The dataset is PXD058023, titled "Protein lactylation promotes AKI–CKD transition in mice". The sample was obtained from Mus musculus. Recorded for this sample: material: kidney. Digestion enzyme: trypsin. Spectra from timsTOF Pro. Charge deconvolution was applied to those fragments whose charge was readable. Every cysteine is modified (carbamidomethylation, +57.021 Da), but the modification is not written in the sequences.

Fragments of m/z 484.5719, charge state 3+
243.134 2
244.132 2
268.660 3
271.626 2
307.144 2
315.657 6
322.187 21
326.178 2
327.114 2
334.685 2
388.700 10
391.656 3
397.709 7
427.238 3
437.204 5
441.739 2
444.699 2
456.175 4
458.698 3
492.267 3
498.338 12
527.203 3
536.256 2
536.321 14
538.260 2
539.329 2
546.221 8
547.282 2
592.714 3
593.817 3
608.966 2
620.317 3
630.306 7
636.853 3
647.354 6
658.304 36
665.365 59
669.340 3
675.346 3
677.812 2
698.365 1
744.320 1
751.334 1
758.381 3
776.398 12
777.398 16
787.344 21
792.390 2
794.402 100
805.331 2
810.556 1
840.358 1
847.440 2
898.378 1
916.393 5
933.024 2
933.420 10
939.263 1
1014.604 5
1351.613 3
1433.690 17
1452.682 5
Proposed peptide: DDKDAIEEK(+86.04)FR (confidence 90%)
PTMs: hydroxyisobutyrylation on K9; Chemical formula: C62H98N16O24; Precursor error: -0.1 ppm; From protein: Lon protease homolog, mitochondrial (Lonp1, Q8CGK3); Position in protein: 401-411; Protein's organism: Mus musculus; Neutral mass: 1450.694 Da
Annotation: {"243.134": "int(IE)", "268.660": "y3++", "322.187": "y2+", "388.700": "y5-H2O++", "397.709": "y5++", "456.175": "b4-H2O+", "458.698": "b8++", "527.203": "b5-H2O+", "536.321": "y3+", "547.282": "y8++", "630.306": "b10-H2O++", "647.354": "y4-H2O+", "658.304": "b6+", "665.365": "y4+", "776.398": "y5-H2O+", "787.344": "b7+", "794.402": "y5+", "898.378": "b8-H2O+", "916.393": "b8+"}